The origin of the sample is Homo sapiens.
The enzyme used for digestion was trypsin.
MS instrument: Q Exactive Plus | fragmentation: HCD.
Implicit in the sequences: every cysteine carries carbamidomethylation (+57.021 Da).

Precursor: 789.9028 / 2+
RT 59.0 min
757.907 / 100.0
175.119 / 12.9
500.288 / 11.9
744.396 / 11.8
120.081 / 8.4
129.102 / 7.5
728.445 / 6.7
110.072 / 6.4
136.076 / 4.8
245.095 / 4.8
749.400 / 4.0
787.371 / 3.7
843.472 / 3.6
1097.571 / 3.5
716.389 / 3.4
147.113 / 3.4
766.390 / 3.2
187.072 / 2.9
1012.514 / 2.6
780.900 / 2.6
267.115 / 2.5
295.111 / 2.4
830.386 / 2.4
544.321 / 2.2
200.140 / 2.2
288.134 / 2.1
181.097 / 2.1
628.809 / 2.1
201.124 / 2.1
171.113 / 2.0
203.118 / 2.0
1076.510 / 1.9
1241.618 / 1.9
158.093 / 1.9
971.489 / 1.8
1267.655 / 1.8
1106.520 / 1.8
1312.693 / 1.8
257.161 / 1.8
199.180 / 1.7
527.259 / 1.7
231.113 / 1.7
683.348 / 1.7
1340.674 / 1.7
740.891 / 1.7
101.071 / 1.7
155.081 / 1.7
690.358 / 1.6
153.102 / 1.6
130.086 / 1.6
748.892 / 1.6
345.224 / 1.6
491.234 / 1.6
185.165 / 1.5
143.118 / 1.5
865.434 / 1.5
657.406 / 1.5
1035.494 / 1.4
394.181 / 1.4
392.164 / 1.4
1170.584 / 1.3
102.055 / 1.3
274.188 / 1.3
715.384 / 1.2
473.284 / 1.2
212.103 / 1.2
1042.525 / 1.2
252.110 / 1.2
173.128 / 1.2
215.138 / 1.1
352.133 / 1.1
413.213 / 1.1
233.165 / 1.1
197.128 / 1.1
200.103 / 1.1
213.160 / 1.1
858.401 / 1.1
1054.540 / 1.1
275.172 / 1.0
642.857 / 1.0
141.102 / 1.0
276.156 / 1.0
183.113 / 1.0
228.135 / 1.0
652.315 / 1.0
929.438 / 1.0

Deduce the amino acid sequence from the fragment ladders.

The 2+ precursor at m/z 789.9028 corresponds to a neutral mass of 1577.791 Da.

y series, C-terminal end first, starting from the mass of water plus a proton (19.018):
y1 175.119: +156.101 = R
y2 274.188: +99.069 = V
y3 345.224: +71.036 = A
y4 473.284: +128.060 = Q
y5 544.321: +71.037 = A
y6 657.406: +113.085 = L/I
y7 728.445: +71.039 = A
y8 843.472: +115.027 = D
Spacing between the final y ion and MH+: 735.33 = a stretch of undetermined residues

Series: b; read from: N-terminus; start: a proton (1.007):
b2 295.111: +294.104 = a gap consistent with F + M(+15.99), or M + Y
b3 352.133: +57.022 = G
b ion 1035.494: +683.361 = a stretch of undetermined residues
b ion 1106.520: +71.026 = A

Given the precursor mass, the b ion at 352.133 and the y ion at 843.472 break bonds that are 384.20 apart: a stretch of undetermined residues

Partial sequence: [gap 294.104]G[gap 384.20]DALAQAVR. L = Leu or Ile.

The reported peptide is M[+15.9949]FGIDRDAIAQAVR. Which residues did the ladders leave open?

Gap 294.104 -> M[+15.9949]F (294.104)
Gap 384.20 -> IDR (384.212)
Total: 1577.798 Da calculated, 1577.791 Da from the precursor.

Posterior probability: 99%
Fragment assignments:
101.071  imm Q
120.081  imm F
158.093  y1-NH3
175.119  y1
231.113  b2-CH4SO
257.161  y2-NH3
267.115  a2
274.188  y2
288.134  b3-CH4SO
295.111  b2
345.224  y3
352.133  b3
473.284  y4
500.288  y9 2+
544.321  y5
642.857  y12 2+
657.406  y6
716.389  y13 2+
728.445  y7
757.907  precursor-CH4SO 2+
780.900  precursor-H2O 2+
787.371  b7-CH4SO
843.472  y8
971.489  b9-CH4SO
1035.494  b9
1097.571  y10-NH3
1106.520  b10
1170.584  b11-CH4SO